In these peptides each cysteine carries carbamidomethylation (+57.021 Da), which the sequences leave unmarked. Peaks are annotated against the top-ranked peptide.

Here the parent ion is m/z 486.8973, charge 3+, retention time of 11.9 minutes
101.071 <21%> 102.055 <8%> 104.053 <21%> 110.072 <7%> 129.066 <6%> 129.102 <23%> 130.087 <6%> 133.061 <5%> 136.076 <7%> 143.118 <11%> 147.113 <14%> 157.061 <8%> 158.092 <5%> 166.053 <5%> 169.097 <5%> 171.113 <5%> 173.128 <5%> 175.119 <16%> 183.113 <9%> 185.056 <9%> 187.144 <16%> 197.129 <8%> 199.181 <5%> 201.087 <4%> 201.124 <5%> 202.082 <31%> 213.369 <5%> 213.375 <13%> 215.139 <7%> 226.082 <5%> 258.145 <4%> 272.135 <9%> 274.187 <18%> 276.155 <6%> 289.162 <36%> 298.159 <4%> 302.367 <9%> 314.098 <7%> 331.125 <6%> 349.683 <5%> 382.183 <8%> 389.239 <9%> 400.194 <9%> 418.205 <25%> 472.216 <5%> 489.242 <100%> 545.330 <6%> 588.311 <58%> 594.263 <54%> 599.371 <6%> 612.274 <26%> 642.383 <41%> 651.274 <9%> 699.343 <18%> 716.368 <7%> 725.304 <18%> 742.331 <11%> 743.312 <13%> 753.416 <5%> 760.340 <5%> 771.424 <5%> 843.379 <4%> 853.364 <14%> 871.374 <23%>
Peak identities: y1 +R (175.12), y2 +N (289.16), y3 +E (418.21), y4 +A (489.24), y5 +V (588.31), y6 +Q (716.37), b3 +ENR (400.19), b5 +PD (612.27), b6 +M (743.31), b7 +Q (871.37), y1-NH3 (158.09), y2-NH3 (272.14), y4-NH3 (472.22), y6-NH3 (699.34), y6-H2O(2+) (349.68), b2-H2O (226.08), b3-H2O (382.18), b5-H2O (594.26), b6-H2O (725.30), b7-H2O (853.36), a1 (102.06), a7 (843.38), int. VA-CO (143.12), int. VA (171.11), int. AE (201.09), immonium Q (101.07), immonium M (104.05)
Sequence: ENRPDMQVAENR (confidence 99%)
Modifications: none
Chemical formula: C57H95N21O22S
Calculated mass: 1457.6681 Da
Error: +1.3 ppm
Intensity explained: 60%
Bond coverage: 8 of 11
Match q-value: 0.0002
Observed mass: 1457.670 Da
Peptide ends: one end was not made by the enzyme

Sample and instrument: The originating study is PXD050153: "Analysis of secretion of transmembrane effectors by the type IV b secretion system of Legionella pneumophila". Sample: Legionella pneumophila. The study asks how transmembrane-domain effectors of Legionella pneumophila are secreted by the type IVb (Dot/Icm) secretion system. Bacterial crude membranes were separated on a sucrose density gradient into 12 fractions, and fractions were analysed by in-gel digestion and LC-MS/MS to profile effector localisation. Some inner membrane samples were urea-extracted before analysis. Proteolysis: trypsin. Fragmentation by HCD; spectra measured on Q Exactive.